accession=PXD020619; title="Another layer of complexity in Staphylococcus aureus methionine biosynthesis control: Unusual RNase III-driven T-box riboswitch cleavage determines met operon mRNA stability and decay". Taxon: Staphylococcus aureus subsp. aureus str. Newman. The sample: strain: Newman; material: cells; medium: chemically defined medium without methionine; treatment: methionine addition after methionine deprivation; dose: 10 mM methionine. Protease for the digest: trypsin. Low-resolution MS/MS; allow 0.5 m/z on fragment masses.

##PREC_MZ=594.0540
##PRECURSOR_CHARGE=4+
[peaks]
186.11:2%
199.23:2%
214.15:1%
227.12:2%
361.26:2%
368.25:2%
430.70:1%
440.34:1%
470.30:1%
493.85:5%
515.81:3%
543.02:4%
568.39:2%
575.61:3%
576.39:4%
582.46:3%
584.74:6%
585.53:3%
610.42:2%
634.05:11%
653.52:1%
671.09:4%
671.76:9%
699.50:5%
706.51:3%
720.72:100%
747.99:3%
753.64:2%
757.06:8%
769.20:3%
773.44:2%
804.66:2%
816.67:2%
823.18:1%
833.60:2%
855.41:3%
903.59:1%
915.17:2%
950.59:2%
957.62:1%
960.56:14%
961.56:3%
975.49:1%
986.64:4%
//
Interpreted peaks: {"186.11": "a2", "610.42": "y16+++", "634.05": "y17+++", "671.76": "y18+++", "720.72": "b13++ or y19+++", "915.17": "y16++", "950.59": "y17++"}
Top candidate: NVFLASDPDR(+10)EGEAIAWHLSK(+8)
Certainty: tentative
Precursor neutral mass: 2372.187 Da